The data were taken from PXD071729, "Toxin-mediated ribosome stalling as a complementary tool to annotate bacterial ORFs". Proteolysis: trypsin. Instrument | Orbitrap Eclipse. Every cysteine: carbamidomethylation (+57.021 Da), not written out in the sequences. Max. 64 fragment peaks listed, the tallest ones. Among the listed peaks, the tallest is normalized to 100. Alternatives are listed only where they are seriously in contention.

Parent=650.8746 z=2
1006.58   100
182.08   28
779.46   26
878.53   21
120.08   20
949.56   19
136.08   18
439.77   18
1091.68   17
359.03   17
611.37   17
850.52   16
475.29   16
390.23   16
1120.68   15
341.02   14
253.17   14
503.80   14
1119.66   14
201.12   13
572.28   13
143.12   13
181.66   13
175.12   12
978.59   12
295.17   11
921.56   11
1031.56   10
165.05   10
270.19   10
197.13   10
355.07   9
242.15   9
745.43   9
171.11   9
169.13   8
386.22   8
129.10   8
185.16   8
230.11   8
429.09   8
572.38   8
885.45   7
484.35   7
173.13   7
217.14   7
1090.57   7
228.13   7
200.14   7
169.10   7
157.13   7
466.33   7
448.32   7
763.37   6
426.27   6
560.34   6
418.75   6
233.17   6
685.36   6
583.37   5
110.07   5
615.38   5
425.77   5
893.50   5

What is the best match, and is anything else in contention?
LRPPFPAVAGLY
Probability: 0.99

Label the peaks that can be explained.
y1 182.08, y2 295.17, y10 1031.56, b2 270.19, b5 611.37, b7 779.46, b7²⁺ 390.23, b8 878.53, b8²⁺ 439.77, b9 949.56, b9²⁺ 475.29, b10 1006.58, b10²⁺ 503.80, b11 1119.66, b11²⁺ 560.34, b2-NH3 253.17, a9 921.56, a10 978.59, a11 1091.68, int AV-CO 143.12, int PA 169.10, int AV 171.11, int VAG 228.13, int AVA 242.15, imm(F) 120.08, imm(Y) 136.08, b11 13C 1120.68

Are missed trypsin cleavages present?
Missed sites: 0.